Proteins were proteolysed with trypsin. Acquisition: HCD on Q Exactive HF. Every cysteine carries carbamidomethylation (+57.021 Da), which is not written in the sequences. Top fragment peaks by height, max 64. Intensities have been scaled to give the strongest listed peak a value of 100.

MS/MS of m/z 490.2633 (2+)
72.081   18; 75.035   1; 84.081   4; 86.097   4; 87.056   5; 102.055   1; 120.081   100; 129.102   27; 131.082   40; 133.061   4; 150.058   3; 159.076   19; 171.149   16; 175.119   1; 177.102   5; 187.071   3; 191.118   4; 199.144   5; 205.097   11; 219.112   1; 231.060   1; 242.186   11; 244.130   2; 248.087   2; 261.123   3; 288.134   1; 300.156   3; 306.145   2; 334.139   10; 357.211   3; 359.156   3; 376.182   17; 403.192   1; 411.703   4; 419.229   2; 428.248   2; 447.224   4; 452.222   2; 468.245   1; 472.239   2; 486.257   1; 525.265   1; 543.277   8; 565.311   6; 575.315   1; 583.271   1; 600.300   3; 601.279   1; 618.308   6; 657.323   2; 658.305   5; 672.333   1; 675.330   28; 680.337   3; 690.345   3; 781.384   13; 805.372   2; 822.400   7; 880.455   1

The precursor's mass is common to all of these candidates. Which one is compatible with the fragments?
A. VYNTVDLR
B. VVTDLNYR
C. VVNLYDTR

Option: B; peptide: VVTDLNYR.

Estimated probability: 99%
Fragment assignments: 72.081 -> immonium V, 86.097 -> immonium L/I, 87.056 -> immonium N, 171.149 -> a2, 175.119 -> y1, 199.144 -> b2, 452.222 -> y3, 565.311 -> y4, 680.337 -> y5, 781.384 -> y6, 880.455 -> y7